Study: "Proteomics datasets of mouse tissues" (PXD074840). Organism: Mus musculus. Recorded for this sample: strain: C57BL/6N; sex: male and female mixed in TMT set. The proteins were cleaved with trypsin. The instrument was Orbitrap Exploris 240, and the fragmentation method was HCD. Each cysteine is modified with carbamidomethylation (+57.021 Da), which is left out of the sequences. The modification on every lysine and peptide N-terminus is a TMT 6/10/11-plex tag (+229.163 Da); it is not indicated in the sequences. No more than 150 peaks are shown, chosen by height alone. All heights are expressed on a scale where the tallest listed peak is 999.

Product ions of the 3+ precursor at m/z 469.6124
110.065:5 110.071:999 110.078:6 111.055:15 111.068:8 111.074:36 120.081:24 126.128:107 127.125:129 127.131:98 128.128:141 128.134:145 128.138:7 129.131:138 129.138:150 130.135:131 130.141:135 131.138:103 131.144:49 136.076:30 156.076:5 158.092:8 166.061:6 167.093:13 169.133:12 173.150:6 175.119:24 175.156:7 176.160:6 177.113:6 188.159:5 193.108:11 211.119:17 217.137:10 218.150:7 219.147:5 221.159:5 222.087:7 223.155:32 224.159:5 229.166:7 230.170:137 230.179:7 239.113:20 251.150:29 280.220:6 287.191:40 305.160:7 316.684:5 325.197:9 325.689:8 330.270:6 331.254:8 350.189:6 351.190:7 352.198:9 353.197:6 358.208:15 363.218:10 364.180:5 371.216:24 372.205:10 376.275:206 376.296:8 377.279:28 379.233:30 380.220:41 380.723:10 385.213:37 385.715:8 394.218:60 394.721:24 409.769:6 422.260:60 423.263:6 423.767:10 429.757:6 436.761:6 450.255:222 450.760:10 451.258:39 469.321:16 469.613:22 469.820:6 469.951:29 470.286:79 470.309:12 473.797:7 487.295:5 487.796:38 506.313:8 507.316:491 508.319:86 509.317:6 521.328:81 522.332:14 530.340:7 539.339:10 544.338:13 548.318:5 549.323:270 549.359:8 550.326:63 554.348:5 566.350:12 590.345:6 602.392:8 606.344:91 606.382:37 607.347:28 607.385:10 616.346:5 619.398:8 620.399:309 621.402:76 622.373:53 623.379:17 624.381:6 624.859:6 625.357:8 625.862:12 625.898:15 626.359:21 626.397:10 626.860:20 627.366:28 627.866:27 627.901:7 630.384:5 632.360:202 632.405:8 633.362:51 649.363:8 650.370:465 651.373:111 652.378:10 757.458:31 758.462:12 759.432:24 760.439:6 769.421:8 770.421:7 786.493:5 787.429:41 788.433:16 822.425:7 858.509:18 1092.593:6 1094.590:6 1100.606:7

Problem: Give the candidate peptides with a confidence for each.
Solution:
- GYVTHLMK - 99%

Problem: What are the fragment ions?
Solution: 110.071 immonium H, 507.316 y2, 650.370 b4, 620.399 y3, 549.323 b3, 450.255 b2, 376.275 y1, 632.360 b4-H2O, 129.138 tag reporter, 128.134 tag reporter, 128.128 tag reporter, 129.131 tag reporter, 230.170 cleaved tag, 130.141 tag reporter, 130.135 tag reporter, 127.125 tag reporter, 651.373 b4 13C, 126.128 tag reporter, 131.138 tag reporter, 127.131 tag reporter, 508.319 y2 13C, 521.328 a3, 621.402 y3 13C, 550.326 b3 13C, 422.260 a2, 394.218 b5(2+), 622.373 a4, 633.362 b4-H2O 13C, 131.144 tag reporter, 787.429 b5, 287.191 b1, 451.258 b2 13C, 385.213 b5-H2O(2+), 223.155 internal-HL-CO, 757.458 y4, 136.076 immonium Y, 379.233 y4(2+), 469.951 p(3+) 13C, 251.150 internal-HL, 377.279 y1 13C, 394.721 b5(2+) 13C, 759.432 a5, 469.613 p(3+), 239.113 internal-TH, 858.509 y5, 623.379 a4 13C, 211.119 internal-TH-CO, 788.433 b5 13C, 522.332 a3 13C, 758.462 y4 13C, 652.378 b4 13C2, 352.198 internal-THL, 769.421 b5-H2O, 385.715 b5-H2O(2+) 13C, 602.392 y3-H2O, 770.421 b5-H2O 13C, 128.138 tag reporter, 423.263 a2 13C, 509.317 y2 13C2, 429.757 y5(2+), 760.439 a5 13C, 624.381 a4 13C2, 224.159 internal-HL-CO 13C

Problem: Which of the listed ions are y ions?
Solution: y1, y2, y3, y4 and y5.

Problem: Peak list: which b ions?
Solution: b1, b2, b3, b4 and b5.